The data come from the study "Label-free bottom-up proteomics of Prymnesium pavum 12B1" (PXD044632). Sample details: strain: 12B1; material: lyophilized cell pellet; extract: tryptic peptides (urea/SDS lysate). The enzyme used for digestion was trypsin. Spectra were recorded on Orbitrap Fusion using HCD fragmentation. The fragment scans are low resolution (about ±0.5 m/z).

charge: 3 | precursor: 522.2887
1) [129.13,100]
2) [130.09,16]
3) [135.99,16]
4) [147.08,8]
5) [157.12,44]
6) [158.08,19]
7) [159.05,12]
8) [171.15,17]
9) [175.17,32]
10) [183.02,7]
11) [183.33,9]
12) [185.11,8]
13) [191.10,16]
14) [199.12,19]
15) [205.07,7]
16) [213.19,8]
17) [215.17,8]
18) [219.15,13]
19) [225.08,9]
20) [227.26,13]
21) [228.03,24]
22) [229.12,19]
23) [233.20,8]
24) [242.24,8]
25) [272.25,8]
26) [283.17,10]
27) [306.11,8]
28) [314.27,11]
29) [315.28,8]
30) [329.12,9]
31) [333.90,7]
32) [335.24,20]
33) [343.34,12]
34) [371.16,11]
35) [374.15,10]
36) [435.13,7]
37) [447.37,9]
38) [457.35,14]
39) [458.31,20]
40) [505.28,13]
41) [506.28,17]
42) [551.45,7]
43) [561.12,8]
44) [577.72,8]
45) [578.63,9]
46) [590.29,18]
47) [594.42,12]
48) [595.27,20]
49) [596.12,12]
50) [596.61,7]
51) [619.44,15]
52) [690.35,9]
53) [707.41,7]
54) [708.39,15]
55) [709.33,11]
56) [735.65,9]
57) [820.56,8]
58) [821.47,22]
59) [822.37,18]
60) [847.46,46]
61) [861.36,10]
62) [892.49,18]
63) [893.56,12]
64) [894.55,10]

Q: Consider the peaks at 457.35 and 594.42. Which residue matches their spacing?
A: The spacing comes out at 137.07. That corresponds to histidine (H), residue mass 137.06.

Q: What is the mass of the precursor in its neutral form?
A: 1563.844 Da, found by subtracting 1.00728 from the m/z and multiplying the difference by 3.

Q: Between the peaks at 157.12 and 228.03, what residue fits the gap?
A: Between the peaks lies a gap of 70.91, matching alanine (A), for which the residue mass is 71.04.

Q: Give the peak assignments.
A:
- 129.13: a2+
- 157.12: b2+
- 175.17: y1+
- 228.03: b3+
- 272.25: y2+
- 343.34: y3+
- 457.35: y4+
- 561.12: b6+
- 594.42: y5+
- 690.35: y6-NH3+
- 707.41: y6+
- 820.56: y7+

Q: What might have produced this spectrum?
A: GVAFGELALLHNAPR (confident, 99%)